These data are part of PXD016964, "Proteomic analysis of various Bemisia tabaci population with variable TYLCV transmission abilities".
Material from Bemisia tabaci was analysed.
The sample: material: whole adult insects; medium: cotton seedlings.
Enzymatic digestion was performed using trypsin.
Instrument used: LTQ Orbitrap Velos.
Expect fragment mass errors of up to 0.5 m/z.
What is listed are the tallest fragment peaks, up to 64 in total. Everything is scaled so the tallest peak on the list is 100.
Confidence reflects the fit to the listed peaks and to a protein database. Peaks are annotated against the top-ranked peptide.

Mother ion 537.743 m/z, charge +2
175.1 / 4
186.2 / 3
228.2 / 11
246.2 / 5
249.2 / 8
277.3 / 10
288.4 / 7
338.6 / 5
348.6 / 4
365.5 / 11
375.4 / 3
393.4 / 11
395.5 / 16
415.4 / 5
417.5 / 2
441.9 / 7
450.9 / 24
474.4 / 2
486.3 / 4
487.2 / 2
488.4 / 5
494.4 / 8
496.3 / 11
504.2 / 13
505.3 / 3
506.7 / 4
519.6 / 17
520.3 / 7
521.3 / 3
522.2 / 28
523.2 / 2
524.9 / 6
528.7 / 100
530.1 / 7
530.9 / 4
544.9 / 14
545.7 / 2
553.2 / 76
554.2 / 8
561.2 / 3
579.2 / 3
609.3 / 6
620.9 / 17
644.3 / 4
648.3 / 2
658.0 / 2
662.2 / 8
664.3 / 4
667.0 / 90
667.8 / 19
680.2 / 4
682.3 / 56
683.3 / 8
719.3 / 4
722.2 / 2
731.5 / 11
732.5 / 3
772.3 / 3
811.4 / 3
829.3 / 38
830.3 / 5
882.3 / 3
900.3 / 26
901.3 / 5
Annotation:
mz,ion
496.3,y4
553.2,y5 +G
277.3,y5++
682.3,y6 +E
829.3,y7 +F
450.9,y8++ +A
494.4,y9++ +S
246.2,b3 +SSA
522.2,b5 +FE
579.2,b6 +G
680.2,b7 +T
664.3,y6-H2O
811.4,y7-H2O
228.2,b3-H2O
504.2,b5-H2O
561.2,b6-H2O
662.2,b7-H2O
719.3,b8-H2O
900.3,b9 or y8
528.7,precursor-H2O++
505.3,b5-H2O 13C
523.2,b5 13C
554.2,y5 13C
683.3,y6 13C
830.3,y7 13C
Rank 1: SSAFEGTGYR, 0.90
PTMs: none; Molecular formula: C46H67N13O17; Calculated monoisotopic mass: 1073.4778 Da; Backbone bonds with an ion: 7 of 9; Protein: Uncharacterized protein (BEMITA_LOCUS12405, A0A9P0F686); Protein's organism: Bemisia tabaci; Neutral mass: 1073.471 Da; Stretches of unproven order: G8-R10